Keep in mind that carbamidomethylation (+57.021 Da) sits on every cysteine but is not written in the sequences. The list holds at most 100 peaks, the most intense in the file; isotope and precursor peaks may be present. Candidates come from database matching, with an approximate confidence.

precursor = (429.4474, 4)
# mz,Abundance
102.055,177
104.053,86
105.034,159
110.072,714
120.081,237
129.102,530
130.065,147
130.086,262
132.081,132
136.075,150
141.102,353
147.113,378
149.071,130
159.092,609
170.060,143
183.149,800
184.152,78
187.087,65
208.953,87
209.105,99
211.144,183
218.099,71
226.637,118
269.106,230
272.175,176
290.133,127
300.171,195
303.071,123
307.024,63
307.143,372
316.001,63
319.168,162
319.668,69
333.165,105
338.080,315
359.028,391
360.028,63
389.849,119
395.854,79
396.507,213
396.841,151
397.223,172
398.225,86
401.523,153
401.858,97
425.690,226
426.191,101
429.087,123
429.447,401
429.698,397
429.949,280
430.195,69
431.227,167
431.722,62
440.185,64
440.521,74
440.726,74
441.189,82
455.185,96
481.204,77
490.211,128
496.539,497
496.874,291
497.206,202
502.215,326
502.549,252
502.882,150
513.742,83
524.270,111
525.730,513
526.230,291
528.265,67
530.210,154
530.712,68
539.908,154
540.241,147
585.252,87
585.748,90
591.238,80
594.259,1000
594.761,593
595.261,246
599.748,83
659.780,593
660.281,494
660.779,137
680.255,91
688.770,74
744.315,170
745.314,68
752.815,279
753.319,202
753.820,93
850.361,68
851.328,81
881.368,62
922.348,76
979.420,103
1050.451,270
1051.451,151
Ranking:
- PIWMHAEEREECK | very high, 99%
Molecular formula: C73H111N21O23S2
Precursor error: +0.1 ppm
Matched intensity: 68%
From protein: Kinesin light chain 1 (KLC1, Q07866)
Neutral mass: 1713.760 Da
Residues whose order the peaks leave open: E8-E11
Identified fragments: 594.259 = y9²⁺, 183.149 = a2, 110.072 = immonium H, 159.092 = immonium W, 594.761 = y9²⁺ M+1, 659.780 = y10²⁺, 129.102 = y1-H2O, 525.730 = y8²⁺, 660.281 = y10²⁺ M+1, 429.447 = precursor⁴⁺, 429.698 = precursor⁴⁺ M+1, 147.113 = y1, 307.143 = y2, 502.215 = y11³⁺, 526.230 = y8²⁺ M+1, 429.949 = precursor⁴⁺ M+2, 752.815 = y11²⁺, 1050.451 = y8, 130.086 = y1-NH3, 502.549 = y11³⁺ M+1, 595.261 = y9²⁺ M+2, 269.106 = internal MH, 425.690 = y6²⁺, 396.507 = y9³⁺, 753.319 = y11²⁺ M+1, 300.171 = internal IW, 211.144 = b2, 102.055 = immonium E, 272.175 = internal IW-CO, 397.223 = b3, 539.908 = y12³⁺, 396.841 = y9³⁺ M+1, 1051.451 = y8 M+1, 502.882 = y11³⁺ M+2, 540.241 = y12³⁺ M+1, 660.779 = y10²⁺ M+2, 490.211 = y7²⁺, 333.165 = b5²⁺, 979.420 = y7, 426.191 = y6²⁺ M+1, 209.105 = internal HA, 455.185 = internal WMH, 753.820 = y11²⁺ M+2, 585.748 = y9-NH3²⁺, 585.252 = y9-H2O²⁺, 104.053 = immonium M, 398.225 = b3 M+1, 184.152 = a2 M+1, 481.204 = y7-H2O²⁺, 440.521 = y10³⁺ M+1, 528.265 = b4, 440.185 = y10³⁺

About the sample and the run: The sample was obtained from Homo sapiens. Sample conditions: material: colorectal tissue, microdissected cells (FFPE); clinical group: adenoma. Proteins were proteolysed with trypsin. Dissociation method: HCD.